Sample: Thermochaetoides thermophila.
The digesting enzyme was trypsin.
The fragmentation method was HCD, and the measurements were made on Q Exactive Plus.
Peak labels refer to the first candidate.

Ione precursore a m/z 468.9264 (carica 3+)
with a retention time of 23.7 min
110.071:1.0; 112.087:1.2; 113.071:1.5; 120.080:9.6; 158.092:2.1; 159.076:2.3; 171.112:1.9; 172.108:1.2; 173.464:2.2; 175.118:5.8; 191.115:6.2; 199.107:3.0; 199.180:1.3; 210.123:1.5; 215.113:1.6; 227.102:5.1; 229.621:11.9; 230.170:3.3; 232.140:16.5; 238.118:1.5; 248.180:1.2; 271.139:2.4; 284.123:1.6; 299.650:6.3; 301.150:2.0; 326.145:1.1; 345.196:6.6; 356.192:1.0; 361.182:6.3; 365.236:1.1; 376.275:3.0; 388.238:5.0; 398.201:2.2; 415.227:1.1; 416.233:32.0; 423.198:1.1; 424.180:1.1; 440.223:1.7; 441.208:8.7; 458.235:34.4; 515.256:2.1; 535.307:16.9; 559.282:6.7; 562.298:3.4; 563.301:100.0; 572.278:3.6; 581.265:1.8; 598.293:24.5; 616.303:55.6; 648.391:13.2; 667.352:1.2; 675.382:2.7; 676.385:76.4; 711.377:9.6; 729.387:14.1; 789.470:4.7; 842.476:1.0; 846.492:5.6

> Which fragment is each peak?
immonium R-NH3 = 112.087; immonium F = 120.080; y1-NH3 = 158.092; int. GT = 159.076; int. IG = 171.112; y1 = 175.118; int. TP = 199.107; y2-NH3 = 215.113; int. PE = 227.102; y4++ = 229.621; intact tag = 230.170; y2 = 232.140; y5-H2O++ = 271.139; int. PEG = 284.123; y6-H2O++ = 299.650; b1 = 345.196; y7-H2O++ = 356.192; y3 = 361.182; a2 = 388.238; b2 = 416.233; y4-H2O = 440.223; y4-NH3 = 441.208; y4 = 458.235; a3 = 535.307; y5 = 559.282; b3 = 563.301; y6-H2O = 598.293; y6 = 616.303; a4 = 648.391; b4 = 676.385; y7-H2O = 711.377; y7 = 729.387; b5 = 789.470; y8 = 842.476; b6 = 846.492

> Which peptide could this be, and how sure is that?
{"(tmt)-DAFLIGTPEGR": "confident, 99%"}

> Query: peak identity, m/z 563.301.
It is b3 at m/z 563.301: the first 3 residues (DAF), charge 1+.